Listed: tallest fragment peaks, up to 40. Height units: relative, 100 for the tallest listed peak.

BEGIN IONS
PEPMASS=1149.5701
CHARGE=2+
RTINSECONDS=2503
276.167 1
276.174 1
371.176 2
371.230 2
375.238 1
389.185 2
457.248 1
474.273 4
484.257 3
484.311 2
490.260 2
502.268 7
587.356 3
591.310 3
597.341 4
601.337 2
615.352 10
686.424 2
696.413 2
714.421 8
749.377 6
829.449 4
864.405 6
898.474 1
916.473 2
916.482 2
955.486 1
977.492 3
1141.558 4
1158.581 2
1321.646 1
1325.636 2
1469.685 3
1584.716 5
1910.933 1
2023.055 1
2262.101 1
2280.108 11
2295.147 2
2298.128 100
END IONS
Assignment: MGSLLLVDSGGQYLDGTTDVTR (near certain)
PTMs: none
Monoisotopic mass: 2297.1209 Da
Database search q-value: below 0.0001
Protein match: Xaa-pro aminopeptidase (CCNA_01593, A0A0H3C8H0)
Protein positions: 398-419
Organism: Caulobacter vibrioides
Measured neutral mass: 2297.126 Da
Order not shown by the fragments: M1-S3, G11-Q12, G16-T17, T21-R22
Fragment matches:
| m/z | ion |
|---|---|
| 276.17 | y2 |
| 371.18 | b4-H2O |
| 371.23 | internal GSLL |
| 375.24 | y3 |
| 389.19 | b4 |
| 474.27 | a5 |
| 484.26 | b5-H2O |
| 490.26 | y4 |
| 502.27 | b5 |
| 587.36 | a6 |
| 591.31 | y5 |
| 597.34 | b6-H2O |
| 615.35 | b6 |
| 686.42 | a7 |
| 696.41 | b7-H2O |
| 714.42 | b7 |
| 749.38 | y7 |
| 829.45 | b8 |
| 864.41 | y8 |
| 898.47 | b9-H2O |
| 916.48 | b9 |
| 955.49 | y18(2+) |
| 977.49 | y9 |
| 1141.56 | b12-NH3 |
| 1158.58 | b12 |
| 1321.65 | b13 |
| 1325.64 | y12 |
| 1469.69 | y14 |
| 1584.72 | y15 |
| 2023.06 | y19 |
| 2298.13 | p |

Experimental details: The specimen is from Caulobacter vibrioides NA1000. Proteins were proteolysed with trypsin. MS used: timsTOF Pro.